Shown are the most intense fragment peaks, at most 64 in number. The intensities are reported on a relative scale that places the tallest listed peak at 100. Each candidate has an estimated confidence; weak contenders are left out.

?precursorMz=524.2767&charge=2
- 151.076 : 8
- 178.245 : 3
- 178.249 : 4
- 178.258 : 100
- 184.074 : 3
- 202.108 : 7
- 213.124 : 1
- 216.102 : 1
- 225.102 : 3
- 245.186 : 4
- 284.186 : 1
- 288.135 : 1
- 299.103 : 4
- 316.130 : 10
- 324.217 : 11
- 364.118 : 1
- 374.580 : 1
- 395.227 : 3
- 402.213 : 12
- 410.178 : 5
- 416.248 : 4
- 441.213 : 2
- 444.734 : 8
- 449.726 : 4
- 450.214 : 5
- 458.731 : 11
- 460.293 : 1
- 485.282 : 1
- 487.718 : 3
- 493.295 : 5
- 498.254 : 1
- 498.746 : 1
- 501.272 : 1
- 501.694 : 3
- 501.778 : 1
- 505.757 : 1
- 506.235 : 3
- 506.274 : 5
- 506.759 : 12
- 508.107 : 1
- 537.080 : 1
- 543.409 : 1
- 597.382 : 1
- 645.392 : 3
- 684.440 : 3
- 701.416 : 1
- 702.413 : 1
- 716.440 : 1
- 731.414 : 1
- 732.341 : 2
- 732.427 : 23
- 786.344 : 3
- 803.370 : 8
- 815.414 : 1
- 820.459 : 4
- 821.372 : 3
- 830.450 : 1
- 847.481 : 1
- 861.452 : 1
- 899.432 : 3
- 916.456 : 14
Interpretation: WESSNKALL [firm, 99%]
PTMs: none
Elemental formula: C47H74N12O15
Calculated monoisotopic mass: 1046.5397 Da
Explained intensity: 26%
Bond coverage: 4 of 8
Precursor neutral mass: 1046.539 Da
Stretches of unproven order: W1-E2, S4-A7
Ions assigned: 245.186 -> y2 | 645.392 -> y6 | 732.427 -> y7 | 316.130 -> b2 | 803.370 -> b7 | 916.456 -> b8 | 458.731 -> b8^2 | 786.344 -> b7-NH3 | 899.432 -> b8-NH3 | 449.726 -> b8-H2O^2 | 450.214 -> b8-NH3^2 | 288.135 -> a2

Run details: The sample is from Homo sapiens. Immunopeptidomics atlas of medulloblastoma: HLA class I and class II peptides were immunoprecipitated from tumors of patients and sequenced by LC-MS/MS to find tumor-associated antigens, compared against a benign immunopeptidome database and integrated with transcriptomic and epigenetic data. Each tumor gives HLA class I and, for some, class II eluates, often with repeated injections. The sample: material: brain tumor tissue; clinical group: medulloblastoma; extract: HLA class I immunoprecipitation (W6/32). The workflow contained no protease digestion step. MS2 spectra: CID, acquired on Orbitrap Fusion Lumos.